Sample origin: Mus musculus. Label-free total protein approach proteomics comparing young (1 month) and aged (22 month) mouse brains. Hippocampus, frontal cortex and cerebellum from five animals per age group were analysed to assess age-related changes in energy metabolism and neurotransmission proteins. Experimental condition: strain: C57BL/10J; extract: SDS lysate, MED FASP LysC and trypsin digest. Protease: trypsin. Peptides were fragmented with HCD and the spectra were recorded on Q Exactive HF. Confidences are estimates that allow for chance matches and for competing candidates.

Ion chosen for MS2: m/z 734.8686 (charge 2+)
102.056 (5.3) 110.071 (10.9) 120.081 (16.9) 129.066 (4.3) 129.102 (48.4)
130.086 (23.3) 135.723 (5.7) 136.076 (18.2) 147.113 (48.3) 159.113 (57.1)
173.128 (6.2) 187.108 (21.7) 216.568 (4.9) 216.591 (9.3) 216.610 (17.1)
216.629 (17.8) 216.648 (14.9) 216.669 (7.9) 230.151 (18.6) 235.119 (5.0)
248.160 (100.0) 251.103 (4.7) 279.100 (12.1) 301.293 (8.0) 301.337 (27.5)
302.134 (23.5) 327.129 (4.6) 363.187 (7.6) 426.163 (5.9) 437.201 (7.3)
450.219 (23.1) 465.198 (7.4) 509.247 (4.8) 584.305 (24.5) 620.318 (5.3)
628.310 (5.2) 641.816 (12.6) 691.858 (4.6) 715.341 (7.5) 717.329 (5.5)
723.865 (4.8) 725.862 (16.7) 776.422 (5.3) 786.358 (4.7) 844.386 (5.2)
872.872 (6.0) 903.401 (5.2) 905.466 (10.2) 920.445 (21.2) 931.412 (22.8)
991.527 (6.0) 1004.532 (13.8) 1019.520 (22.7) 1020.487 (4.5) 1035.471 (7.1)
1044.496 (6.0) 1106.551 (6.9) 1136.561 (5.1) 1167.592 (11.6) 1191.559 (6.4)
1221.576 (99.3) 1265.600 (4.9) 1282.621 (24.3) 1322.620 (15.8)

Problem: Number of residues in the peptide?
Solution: The peptide is 13 residues long.

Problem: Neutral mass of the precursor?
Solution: It is 1467.723 Da, since (m/z − 1.00728) × 2 gives that value.

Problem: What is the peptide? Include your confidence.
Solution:
1. SVDYVERAVSDTK, 0.99

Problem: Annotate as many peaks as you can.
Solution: y2 = 248.160, b11 = 1221.576, a2 = 159.113, y1-H2O = 129.102, y1 = 147.113, y10++ = 584.305, y11 = 1282.621, b3 = 302.134, y1-NH3 = 130.086, y4 = 450.219, b9 = 1019.520, b2 = 187.108, b8 = 920.445, y2-H2O = 230.151, immonium Y = 136.076, parent-H2O++ = 725.862, b12 = 1322.620, y9 = 1004.532, y11++ = 641.816, y10 = 1167.592, y8 = 905.466, y3 = 363.187, b4 = 465.198, a4 = 437.201, b10 = 1106.551, immonium E = 102.056, y7 = 776.422, y6 = 620.318, y11-NH3 = 1265.600